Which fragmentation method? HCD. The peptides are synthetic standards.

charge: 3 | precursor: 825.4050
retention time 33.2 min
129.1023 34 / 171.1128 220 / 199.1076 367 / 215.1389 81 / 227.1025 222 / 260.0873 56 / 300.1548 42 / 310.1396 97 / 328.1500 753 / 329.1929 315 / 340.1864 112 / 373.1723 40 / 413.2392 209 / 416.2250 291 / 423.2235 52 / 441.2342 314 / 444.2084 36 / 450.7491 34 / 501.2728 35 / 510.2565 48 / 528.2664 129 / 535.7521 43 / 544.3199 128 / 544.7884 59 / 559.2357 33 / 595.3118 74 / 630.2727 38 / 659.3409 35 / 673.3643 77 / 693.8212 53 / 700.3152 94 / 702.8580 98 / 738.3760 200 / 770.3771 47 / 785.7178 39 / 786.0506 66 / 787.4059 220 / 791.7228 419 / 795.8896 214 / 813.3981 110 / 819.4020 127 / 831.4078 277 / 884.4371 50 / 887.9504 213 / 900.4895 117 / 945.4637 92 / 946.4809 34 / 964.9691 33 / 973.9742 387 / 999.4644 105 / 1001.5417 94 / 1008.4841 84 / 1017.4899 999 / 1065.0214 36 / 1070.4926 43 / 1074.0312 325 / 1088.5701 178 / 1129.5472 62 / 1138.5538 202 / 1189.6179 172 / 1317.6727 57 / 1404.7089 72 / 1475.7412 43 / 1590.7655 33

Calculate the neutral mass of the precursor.
2473.193 Da, calculated as (m/z − 1.00728) × 3.

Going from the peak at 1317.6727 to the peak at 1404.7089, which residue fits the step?
The observed gap, 87.0362, agrees with the residue mass of serine (S), 87.0320.

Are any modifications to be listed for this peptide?
None.

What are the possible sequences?
1. TPEISGDLADASQTSTLNEKSPGR (99%)

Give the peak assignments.
171.1128: a2+
199.1076: b2+
215.1389: TL internal
227.1025: PE internal
260.0873: SGD internal
300.1548: a3+
310.1396: b3-H2O+
328.1500: b3+
329.1929: y3+
340.1864: PEI internal
373.1723: ISGD internal
413.2392: a4+
416.2250: y4+
423.2235: b4-H2O+
441.2342: b4+
450.7491: y8++
501.2728: y9++
510.2565: b5-H2O+
528.2664: b5+
544.3199: y5+
544.7884: y10++
595.3118: y11++
659.3409: y12++
673.3643: y6+
700.3152: b7+
702.8580: y13++
738.3760: y14++
770.3771: y7-NH3+
787.4059: y7+
791.7228: y23+++
795.8896: y15++
813.3981: b8+
819.4020: precursor-H2O+++
831.4078: y16++
884.4371: b9+
887.9504: y17++
900.4895: y8+
945.4637: y18++
964.9691: y19-H2O++
973.9742: y19++
999.4644: b10+
1001.5417: y9+
1008.4841: y20-H2O++
1017.4899: y20++
1065.0214: y21-H2O++
1070.4926: b11+
1074.0312: y21++
1088.5701: y10+
1129.5472: y22-H2O++
1138.5538: y22++
1189.6179: y11+
1317.6727: y12+
1404.7089: y13+
1475.7412: y14+
1590.7655: y15+